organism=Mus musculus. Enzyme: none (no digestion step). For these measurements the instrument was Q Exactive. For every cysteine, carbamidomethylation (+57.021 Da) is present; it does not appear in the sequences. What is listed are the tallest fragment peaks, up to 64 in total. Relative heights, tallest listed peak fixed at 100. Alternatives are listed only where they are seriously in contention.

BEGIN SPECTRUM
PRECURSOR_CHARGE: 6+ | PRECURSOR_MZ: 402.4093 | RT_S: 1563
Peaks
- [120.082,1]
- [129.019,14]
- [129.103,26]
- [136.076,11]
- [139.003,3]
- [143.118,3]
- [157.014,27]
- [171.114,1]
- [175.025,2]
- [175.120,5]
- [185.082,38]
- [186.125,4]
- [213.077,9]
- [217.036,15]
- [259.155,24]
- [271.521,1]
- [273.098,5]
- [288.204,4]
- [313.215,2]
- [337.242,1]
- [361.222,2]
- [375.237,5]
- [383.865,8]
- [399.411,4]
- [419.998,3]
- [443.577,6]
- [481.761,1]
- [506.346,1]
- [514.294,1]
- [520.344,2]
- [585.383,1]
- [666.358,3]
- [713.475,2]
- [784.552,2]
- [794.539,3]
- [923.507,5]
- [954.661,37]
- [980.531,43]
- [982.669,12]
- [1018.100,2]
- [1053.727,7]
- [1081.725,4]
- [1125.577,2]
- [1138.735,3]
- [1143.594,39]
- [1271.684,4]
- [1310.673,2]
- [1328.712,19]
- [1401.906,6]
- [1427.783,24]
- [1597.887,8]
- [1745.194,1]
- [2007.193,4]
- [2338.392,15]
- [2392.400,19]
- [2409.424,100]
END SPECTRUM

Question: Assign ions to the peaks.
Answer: y1 +R (175.120), y2 +L (288.204), y3 +S (375.237), y6 +YGA (666.358), y8 +TR (923.507), y9 +G (980.531), y10 +Y (1143.594), y11 +K (1271.684), y12 +G (1328.712), y12³⁺ (443.577), y13 +V (1427.783), y14³⁺ +I (514.294), y15 +G (1597.887), y21 (2338.392), b5 (585.383), b6 +K (713.475), b7³⁺ +V (271.521), b10 +GIV (1081.725), b19²⁺ (1018.100), y9-H2O²⁺ (481.761), y10-H2O (1125.577), b7-H2O (794.539), a10 (1053.727), parent-H2O⁶⁺ (399.411), parent (2409.424), immonium Y (136.076)

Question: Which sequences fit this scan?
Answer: AKRTKKVGIVGKYGTRYGASLR - 99%

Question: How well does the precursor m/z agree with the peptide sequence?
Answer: Calc. m/z 402.4094, error -0.3 ppm.

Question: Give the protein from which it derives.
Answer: Large ribosomal subunit protein eL43 (Rpl37a, P61514), residues 2 to 23.